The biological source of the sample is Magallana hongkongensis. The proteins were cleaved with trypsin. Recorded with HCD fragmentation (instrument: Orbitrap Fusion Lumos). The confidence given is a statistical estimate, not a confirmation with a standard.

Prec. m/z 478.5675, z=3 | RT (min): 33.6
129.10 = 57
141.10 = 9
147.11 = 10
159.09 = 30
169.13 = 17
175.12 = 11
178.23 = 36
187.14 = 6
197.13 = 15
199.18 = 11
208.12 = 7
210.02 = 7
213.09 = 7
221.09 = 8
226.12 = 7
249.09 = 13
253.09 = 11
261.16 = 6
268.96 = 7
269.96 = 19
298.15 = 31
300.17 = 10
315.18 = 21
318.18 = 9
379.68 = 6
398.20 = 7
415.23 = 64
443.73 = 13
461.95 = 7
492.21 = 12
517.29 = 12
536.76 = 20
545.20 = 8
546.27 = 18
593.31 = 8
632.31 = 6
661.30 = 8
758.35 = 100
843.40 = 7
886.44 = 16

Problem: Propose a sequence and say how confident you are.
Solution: M[+15.9949]TIWKPDMPGNK [99%]

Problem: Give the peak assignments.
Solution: 129.10 -> y1-H2O, 147.11 -> y1, 159.09 -> immonium W, 208.12 -> y4²⁺, 213.09 -> internal-PD, 221.09 -> a2, 249.09 -> b2, 261.16 -> y2, 300.17 -> internal-IW, 315.18 -> internal-WK, 318.18 -> y3, 379.68 -> y7²⁺, 398.20 -> y4-NH3, 415.23 -> y4, 443.73 -> y8²⁺, 536.76 -> y9²⁺, 546.27 -> y5, 593.31 -> y10²⁺, 661.30 -> y6, 758.35 -> y7, 886.44 -> y8

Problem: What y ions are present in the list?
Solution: y1, y2, y3, y4, y5, y6, y7, y8, y9 and y10.

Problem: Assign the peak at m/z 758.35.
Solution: m/z 758.35 is identified as y7, representing the last 7 residues (PDMPGNK), charge 1+.

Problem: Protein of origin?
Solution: C1q domain-containing protein (A0A8W8L896, Magallana gigas), residues 277 to 288; number of other genes with the same peptide: 1.

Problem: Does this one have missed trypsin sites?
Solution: Missed cleavages: none.